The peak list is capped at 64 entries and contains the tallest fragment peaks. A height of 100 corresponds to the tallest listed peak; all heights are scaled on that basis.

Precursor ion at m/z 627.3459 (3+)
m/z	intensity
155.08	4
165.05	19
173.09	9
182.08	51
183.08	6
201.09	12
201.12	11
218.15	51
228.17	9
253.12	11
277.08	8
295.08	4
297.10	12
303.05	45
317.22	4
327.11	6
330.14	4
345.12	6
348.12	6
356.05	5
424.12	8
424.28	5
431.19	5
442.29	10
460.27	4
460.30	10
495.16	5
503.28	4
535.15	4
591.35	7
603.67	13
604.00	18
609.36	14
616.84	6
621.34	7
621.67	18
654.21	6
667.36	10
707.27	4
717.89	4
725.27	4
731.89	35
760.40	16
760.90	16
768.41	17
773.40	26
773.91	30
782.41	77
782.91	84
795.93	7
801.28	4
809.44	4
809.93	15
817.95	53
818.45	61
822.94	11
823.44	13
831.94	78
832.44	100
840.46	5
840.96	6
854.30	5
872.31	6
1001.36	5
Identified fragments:
832.44	b14(2+) isotope
782.91	b13(2+) isotope
831.94	b14(2+)
782.41	b13(2+)
218.15	y2
731.89	b12(2+)
773.91	b13-18(2+) isotope
773.40	b13-18(2+)
621.67	p-17(3+)
823.44	b14-18(2+) isotope
201.12	y2-17
822.94	b14-18(2+)
667.36	b11(2+)
621.34	p-18(3+)
616.84	b10(2+)
503.28	b8(2+)
317.22	y3
Best hit: SRTVIRYELNTETVKA
Probability correct: 90%
Next best: none in contention
Modified residues: none
Elemental formula: C81H138N24O27
Monoisotopic mass: 1879.0163 Da
Precursor mass error: -0.2 ppm
Explained intensity: 50%
Bond coverage: 6 of 15
Protein: Myocilin (MYOC, Q99972)
Residues: 341-356
Observed mass: 1879.016 Da
Order taken from the database: S1-E8, L9-N10, K15-A16

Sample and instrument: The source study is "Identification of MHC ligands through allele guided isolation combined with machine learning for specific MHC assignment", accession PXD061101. Sample source (organism): Homo sapiens. Recorded for this sample: strain: LP-1; material: cell line MHC class I immunopeptides; extract: sequential acetonitrile elution (mix). Data were acquired on peptides that had not been treated with a protease. MS/MS on Q Exactive, fragmentation by HCD.